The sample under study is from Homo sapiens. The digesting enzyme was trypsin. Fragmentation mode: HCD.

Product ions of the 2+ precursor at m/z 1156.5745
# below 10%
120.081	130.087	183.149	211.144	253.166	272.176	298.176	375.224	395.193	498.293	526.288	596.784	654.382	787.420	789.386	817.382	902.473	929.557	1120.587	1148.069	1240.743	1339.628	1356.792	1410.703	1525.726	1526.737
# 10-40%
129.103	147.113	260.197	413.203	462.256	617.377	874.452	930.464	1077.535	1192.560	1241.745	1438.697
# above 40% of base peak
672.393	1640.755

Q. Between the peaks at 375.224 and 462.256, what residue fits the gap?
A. For a gap of 87.032, the match is serine (S), with residue mass 87.032.

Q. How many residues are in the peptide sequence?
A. A total of 19 residues.

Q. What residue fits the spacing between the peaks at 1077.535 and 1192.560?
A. Between the peaks lies a gap of 115.025, matching aspartate (D), for which the residue mass is 115.027.

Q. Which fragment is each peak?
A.
ion	m/z
imm. F	120.08
y1-H2O	129.10
y1-NH3	130.09
y1	147.11
int. PL-CO	183.15
int. PL	211.14
b2-NH3	253.17
y2	260.20
int. PLS	298.18
y3	375.22
int. SDPL	413.20
y4	462.26
int. PLSDL	526.29
b9 2+	596.78
y6-H2O	654.38
y6	672.39
y7	787.42
a6	789.39
b6	817.38
y8	874.45
a7	902.47
b7	930.46
b8	1077.54
y10	1120.59
prec-NH3 2+	1148.07
b9	1192.56
b10	1339.63
a11	1410.70
b11	1438.70
b12	1525.73
b12 M+1	1526.74
b13	1640.76

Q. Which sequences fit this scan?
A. LRQC[+57.0215]C[+57.0215]VLFDFVSDPLSDLK, probability 99%